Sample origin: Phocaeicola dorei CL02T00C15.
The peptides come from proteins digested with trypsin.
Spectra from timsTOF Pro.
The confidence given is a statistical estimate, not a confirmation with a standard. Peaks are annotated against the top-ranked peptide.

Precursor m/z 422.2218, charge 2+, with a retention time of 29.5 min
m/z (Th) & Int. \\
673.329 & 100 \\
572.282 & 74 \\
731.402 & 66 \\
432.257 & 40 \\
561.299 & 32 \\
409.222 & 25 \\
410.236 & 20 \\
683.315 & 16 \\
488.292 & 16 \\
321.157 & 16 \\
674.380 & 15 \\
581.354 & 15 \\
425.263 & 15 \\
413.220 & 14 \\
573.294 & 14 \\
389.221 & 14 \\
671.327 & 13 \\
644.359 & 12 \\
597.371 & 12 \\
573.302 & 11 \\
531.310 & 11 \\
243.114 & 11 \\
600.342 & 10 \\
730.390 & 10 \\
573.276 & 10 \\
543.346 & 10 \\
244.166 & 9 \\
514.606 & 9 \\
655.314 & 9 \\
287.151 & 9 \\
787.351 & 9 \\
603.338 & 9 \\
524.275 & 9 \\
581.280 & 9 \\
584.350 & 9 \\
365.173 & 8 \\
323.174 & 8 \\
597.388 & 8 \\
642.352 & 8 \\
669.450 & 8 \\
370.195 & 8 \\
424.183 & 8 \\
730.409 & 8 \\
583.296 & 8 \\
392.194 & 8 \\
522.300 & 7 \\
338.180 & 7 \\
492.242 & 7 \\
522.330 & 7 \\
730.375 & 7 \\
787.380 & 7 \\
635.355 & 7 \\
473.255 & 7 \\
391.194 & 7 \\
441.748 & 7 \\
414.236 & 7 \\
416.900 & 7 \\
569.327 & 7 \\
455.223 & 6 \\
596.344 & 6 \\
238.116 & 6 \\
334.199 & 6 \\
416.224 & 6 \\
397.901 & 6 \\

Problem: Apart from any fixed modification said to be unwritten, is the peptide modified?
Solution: No modification to report.

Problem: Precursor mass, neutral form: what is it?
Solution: 842.429 Da, which is the difference m/z − 1.00728 multiplied by 2.

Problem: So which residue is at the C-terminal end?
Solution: Residue: arginine (R).

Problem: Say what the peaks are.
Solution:
244.166: a3
321.157: y2-NH3
338.180: y2
392.194: y3-NH3
409.222: y3
413.220: parent-H2O++
572.282: y4
655.314: y5-H2O
673.329: y5

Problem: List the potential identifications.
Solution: GLTYAYR
Match confidence: very likely, 95%

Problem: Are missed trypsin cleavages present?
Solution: Zero missed sites.

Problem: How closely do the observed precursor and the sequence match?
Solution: Theory gives m/z 422.2216; the error is then +0.5 ppm.

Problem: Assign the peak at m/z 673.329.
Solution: m/z 673.329 represents y5, namely the last 5 residues (TYAYR), charge 1+.

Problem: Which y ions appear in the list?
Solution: y2, y3, y4 and y5.